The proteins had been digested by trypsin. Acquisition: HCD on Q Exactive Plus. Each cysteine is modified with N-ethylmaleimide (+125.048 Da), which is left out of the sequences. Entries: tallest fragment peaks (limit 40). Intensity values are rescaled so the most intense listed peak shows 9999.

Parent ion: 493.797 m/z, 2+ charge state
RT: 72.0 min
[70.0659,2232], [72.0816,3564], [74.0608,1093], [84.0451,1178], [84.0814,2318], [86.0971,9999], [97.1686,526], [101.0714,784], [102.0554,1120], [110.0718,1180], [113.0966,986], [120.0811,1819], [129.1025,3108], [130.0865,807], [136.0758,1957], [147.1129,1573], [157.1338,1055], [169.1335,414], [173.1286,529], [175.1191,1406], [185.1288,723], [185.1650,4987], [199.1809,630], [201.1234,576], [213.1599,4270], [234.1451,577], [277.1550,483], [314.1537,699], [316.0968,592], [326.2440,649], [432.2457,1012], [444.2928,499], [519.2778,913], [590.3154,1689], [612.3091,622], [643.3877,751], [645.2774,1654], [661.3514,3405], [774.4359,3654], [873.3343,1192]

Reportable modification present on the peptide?
No modifications to list.

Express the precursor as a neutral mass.
By the relation M = (m/z − 1.00728) × 2, M is 985.579 Da.

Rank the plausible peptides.
#1 VLLAASPTSK - near certain, 99%

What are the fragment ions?
imm. L/I 86.10, a2 185.17, b2 213.16, y8 774.44, imm. V 72.08, y7 661.35, y1-H2O 129.10, imm. K-NH3 84.08, imm. P 70.07, y6 590.32, y1 147.11, imm. T 74.06, internal LA-CO 157.13, y4 432.25, y5 519.28, y1-NH3 130.09, internal LA 185.13, b3 326.24, y2 234.15

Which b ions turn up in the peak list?
b2 and b3.

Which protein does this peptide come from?
AT25231p (Strip, Q8IRD5), residues 549 to 558.